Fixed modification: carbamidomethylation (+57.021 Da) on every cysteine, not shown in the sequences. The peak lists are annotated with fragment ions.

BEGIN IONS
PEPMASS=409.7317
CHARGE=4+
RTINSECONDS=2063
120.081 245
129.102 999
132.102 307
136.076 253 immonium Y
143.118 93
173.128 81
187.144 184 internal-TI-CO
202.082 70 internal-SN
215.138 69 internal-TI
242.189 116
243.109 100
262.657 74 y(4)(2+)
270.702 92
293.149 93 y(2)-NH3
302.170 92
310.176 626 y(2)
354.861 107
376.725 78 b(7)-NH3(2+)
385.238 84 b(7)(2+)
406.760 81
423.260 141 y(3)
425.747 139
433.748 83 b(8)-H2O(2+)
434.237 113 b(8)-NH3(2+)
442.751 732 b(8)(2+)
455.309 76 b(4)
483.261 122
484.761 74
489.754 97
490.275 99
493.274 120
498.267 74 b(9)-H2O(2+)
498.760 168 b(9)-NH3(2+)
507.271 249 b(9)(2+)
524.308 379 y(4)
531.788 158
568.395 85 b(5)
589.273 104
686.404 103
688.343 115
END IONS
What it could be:
  RGKLLSNDEVTIKY	99%
Modified residues: none
Chemical formula: C72H122N20O23
Calculated monoisotopic mass: 1634.8992 Da
Intensity explained: 51%
Backbone bonds with an ion: 8 of 13
Protein match: Protein TFG (TFG, Q92734)
Protein positions: 45-58
Observed mass: 1634.898 Da
Order not shown by the fragments: R1-L4, S6-N7, K13-Y14

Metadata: Taxon: Homo sapiens. The study asks whether arginines in the RG-rich regions of the human RNA-binding protein PRRC2B are methylated. HA-tagged PRRC2B was immunoprecipitated from transfected HEK 293T cells, digested with chymotrypsin and analysed by LC-MS/MS to map methylated arginines. Proteins were subjected to digestion with chymotrypsin. Fragment spectra were generated by HCD and measured on Q Exactive.